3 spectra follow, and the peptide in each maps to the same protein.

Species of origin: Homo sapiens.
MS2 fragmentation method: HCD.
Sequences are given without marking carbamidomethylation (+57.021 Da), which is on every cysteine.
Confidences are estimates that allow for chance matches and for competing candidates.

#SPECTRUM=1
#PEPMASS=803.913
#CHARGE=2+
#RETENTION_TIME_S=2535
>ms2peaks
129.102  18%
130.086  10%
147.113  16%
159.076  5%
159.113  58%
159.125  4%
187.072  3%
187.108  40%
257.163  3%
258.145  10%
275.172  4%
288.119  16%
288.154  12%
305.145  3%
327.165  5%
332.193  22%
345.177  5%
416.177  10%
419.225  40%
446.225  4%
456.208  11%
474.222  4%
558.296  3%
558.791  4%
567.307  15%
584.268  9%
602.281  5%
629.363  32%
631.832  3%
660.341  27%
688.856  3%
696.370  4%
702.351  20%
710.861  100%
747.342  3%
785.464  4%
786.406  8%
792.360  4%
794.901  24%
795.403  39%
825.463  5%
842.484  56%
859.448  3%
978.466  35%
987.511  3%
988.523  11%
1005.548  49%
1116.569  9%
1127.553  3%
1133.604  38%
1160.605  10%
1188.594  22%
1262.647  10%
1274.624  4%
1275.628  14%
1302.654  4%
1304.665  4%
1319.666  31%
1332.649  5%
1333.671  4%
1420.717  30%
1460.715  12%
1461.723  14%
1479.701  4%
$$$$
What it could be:
  SVTGEQYGRPISGQK	99%
Fragment assignments: 129.102 y1-H2O, 130.086 y1-NH3, 147.113 y1, 159.076 internal TG, 159.113 a2, 187.072 internal GE, 187.108 b2, 257.163 y2-H2O, 258.145 y2-NH3, 275.172 y2, 288.119 internal TGE, 288.154 b3, 327.165 b4-H2O, 332.193 y3, 345.177 b4, 416.177 internal TGEQ, 419.225 y4, 446.225 a5, 456.208 b5-H2O, 474.222 b5, 558.296 y10-H2O++, 558.791 y10-NH3++, 567.307 y10++, 584.268 b6-H2O, 602.281 b6, 629.363 y6, 631.832 y11++, 660.341 y12++, 702.351 y13-NH3++, 710.861 y13++, 785.464 y7, 794.901 parent-H2O++, 795.403 parent-NH3++, 825.463 y8-NH3, 842.484 y8, 978.466 b9, 988.523 y9-NH3, 1005.548 y9, 1116.569 y10-NH3, 1133.604 y10, 1160.605 a11, 1188.594 b11, 1262.647 y11, 1275.628 b12, 1302.654 y12-NH3, 1304.665 a13, 1319.666 y12, 1332.649 b13, 1420.717 y13, 1460.715 b14, 1461.723 b14 isotope

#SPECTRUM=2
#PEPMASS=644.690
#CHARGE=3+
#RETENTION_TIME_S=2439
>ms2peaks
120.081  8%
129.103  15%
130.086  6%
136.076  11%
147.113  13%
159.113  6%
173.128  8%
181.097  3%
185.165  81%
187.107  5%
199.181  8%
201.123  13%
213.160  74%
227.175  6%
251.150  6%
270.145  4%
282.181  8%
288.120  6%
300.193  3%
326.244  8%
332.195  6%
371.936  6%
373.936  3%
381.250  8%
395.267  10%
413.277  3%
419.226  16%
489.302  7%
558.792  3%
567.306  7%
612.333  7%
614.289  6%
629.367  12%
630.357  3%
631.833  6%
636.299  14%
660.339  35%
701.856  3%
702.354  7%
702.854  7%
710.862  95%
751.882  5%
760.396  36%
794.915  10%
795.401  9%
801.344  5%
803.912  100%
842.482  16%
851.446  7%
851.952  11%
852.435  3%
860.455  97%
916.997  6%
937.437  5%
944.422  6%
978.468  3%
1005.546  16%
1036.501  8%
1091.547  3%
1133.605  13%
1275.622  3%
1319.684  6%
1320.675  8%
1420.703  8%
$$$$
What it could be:
  VLLSVTGEQYGRPISGQK	99%
Fragment assignments: 129.103 y1-H2O, 130.086 y1-NH3, 136.076 imm. Y, 147.113 y1, 159.113 internal SV-CO, 173.128 internal LS-CO, 185.165 a2, 187.107 internal SV, 199.181 internal LL-CO, 201.123 internal LS, 213.160 b2, 227.175 internal LL, 282.181 internal LSV-H2O, 288.120 internal TGE, 300.193 internal LSV, 326.244 b3, 332.195 y3, 395.267 b4-H2O, 413.277 b4, 419.226 y4, 558.792 y10-NH3++, 567.306 y10++, 612.333 y6-NH3, 629.367 y6, 631.833 y11++, 660.339 y12++, 701.856 y13-H2O++, 702.354 y13-NH3++, 702.854 y13-NH3++ isotope, 710.862 y13++, 751.882 y14-NH3++, 760.396 y14++, 794.915 y15-H2O++, 795.401 y15-NH3++, 803.912 y15++, 842.482 y8, 851.446 y16-H2O++, 851.952 y16-NH3++, 860.455 y16++, 916.997 y17++, 1005.546 y9, 1133.605 y10, 1319.684 y12, 1420.703 y13

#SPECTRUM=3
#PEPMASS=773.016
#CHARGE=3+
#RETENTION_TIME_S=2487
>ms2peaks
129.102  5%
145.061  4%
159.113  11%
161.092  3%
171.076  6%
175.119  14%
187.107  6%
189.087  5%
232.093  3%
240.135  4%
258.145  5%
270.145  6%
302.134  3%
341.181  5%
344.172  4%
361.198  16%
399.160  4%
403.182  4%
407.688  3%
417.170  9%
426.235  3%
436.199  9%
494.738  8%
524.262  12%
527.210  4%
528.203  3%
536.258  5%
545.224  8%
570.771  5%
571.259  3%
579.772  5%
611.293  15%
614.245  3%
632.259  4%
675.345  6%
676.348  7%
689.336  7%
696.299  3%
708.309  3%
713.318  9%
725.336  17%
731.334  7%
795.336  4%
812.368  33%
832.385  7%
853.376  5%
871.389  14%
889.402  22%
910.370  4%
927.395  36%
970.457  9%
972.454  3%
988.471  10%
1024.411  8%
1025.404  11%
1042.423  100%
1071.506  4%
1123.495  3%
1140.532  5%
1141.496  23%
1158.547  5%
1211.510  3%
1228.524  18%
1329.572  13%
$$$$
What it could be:
  SGSGQQSVTGVTSVDDSNSYWR	99%
Fragment assignments: 145.061 b2, 159.113 internal SV-CO, 161.092 internal TS-CO, 171.076 internal TS-H2O, 175.119 y1, 187.107 internal SV, 189.087 internal TS, 232.093 b3, 240.135 internal VTG-H2O, 258.145 internal VTG, 302.134 internal SVD, 344.172 y2-NH3, 361.198 y2, 399.160 b5-H2O, 403.182 internal TSVD, 417.170 b5, 524.262 y3, 528.203 b6-NH3, 611.293 y4, 632.259 b7, 708.309 y5-NH3, 713.318 b8-H2O, 725.336 y5, 731.334 b8, 795.336 y6-NH3, 812.368 y6, 832.385 b9, 871.389 b10-H2O, 889.402 b10, 910.370 y7-NH3, 927.395 y7, 970.457 b11-H2O, 988.471 b11, 1024.411 y8-H2O, 1025.404 y8-NH3, 1042.423 y8, 1071.506 b12-H2O, 1141.496 y9, 1158.547 b13-H2O, 1228.524 y10, 1329.572 y11

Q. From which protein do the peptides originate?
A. Stromal cell-derived factor 2 (SDF2, Q99470).

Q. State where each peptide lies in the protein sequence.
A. SGSGQQSVTGVTSVDDSNSYWR (50-71), VLLSVTGEQYGRPISGQK (157-174), SVTGEQYGRPISGQK (160-174).

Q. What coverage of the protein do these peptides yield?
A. The coverage comes to 40 of 211 residues, or 19%.